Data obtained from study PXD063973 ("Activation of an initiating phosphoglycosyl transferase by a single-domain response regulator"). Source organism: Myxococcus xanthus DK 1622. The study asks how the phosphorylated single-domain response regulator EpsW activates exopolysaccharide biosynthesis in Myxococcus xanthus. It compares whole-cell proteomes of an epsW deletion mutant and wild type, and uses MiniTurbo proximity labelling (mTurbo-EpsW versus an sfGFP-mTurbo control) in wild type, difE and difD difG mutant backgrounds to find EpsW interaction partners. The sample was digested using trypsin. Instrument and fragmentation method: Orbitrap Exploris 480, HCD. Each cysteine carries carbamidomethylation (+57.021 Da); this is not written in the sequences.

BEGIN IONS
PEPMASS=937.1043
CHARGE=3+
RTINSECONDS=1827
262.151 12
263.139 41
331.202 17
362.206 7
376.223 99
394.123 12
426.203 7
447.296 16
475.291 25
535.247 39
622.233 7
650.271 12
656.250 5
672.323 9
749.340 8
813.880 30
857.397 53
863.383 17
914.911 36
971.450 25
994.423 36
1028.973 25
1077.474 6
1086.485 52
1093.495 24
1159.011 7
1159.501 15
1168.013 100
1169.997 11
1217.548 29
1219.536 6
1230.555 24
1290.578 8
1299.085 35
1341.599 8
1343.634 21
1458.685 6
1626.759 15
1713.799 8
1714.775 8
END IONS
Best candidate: IVYVYDDLDSPADLHVMNVDGSESR
Confidence: toss-up, 50%
Alternative assignments: LVYVYDDLDSPADLHVMNVDGSESR - toss-up, 50%
I/L variants: identical fragment masses.
Neutral mass: 2808.291 Da
Peak assignments, assuming the first: y2+ 262.151, internal-VY 263.139, internal-VYV 362.206, b3+ 376.223, internal-YDD 394.123, internal-YVY 426.203, a4+ 447.296, b4+ 475.291, y5+ 535.247, y6+ 650.271, y12++ 672.323, y7+ 749.340, y15++ 813.880, y16++ 857.397, y8+ 863.383, y17++ 914.911, y18++ 971.450, y9+ 994.423, y19++ 1028.973, y20-H2O++ 1077.474, y20++ 1086.485, y10+ 1093.495, y21-H2O++ 1159.011, y21-NH3++ 1159.501, y21++ 1168.013, y22++ 1217.548, y11+ 1230.555, y23-NH3++ 1290.578, y23++ 1299.085, y12+ 1343.634, y13+ 1458.685, y15+ 1626.759, y16+ 1713.799